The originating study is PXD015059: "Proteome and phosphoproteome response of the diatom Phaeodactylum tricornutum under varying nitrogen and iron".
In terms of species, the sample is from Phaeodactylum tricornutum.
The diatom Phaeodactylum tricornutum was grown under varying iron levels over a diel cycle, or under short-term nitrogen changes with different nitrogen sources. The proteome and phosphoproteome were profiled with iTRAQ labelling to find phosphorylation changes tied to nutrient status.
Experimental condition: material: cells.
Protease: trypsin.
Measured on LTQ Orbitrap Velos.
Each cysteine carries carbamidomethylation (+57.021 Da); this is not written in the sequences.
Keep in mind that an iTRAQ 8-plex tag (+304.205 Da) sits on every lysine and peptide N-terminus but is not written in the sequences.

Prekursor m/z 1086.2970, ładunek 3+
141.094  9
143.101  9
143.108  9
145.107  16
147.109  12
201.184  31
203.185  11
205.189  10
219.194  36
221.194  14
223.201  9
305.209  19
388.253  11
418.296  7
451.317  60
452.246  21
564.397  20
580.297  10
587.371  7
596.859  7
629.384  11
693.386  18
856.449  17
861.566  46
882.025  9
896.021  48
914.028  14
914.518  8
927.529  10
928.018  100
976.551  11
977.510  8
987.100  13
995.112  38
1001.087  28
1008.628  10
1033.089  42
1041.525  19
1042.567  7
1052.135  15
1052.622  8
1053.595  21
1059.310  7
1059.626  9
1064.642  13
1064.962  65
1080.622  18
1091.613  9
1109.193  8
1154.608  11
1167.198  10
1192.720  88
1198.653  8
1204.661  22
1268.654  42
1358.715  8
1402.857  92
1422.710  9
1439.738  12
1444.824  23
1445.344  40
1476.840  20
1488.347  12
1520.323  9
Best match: M(+15.99)QLYGQLNPGKPIPSFPSIIK
Match confidence: very strong
Modified residues: oxidation on M1; Molecular formula: C130[13C]21H246N35[15N]3O38S; Intensity explained: 60%; Backbone bonds with an ion: 15 of 20; Taxon: Phaeodactylum tricornutum; Precursor neutral mass: 3255.869 Da; Stretches of unproven order: G5-Q6, P9-G10, P14-S15, P17-I19
Explained peaks: whole tag 305.209, y1 451.317, b1 452.246, y2 564.397, b2 580.297, y8^2 596.859, b3-64 629.384, b3 693.386, b4 856.449, y5 861.566, b11^2 928.018, b12^2 976.551, y13^2 995.112, y6 1008.628, b13^2 1033.089, b6 1041.525, y14^2 1052.135, parent-64^3 1064.962, parent-17^3 1080.622, b7 1154.608, y8 1192.720, b16^2 1198.653, b8-64 1204.661, b8 1268.654, y10 1402.857, b10 1422.710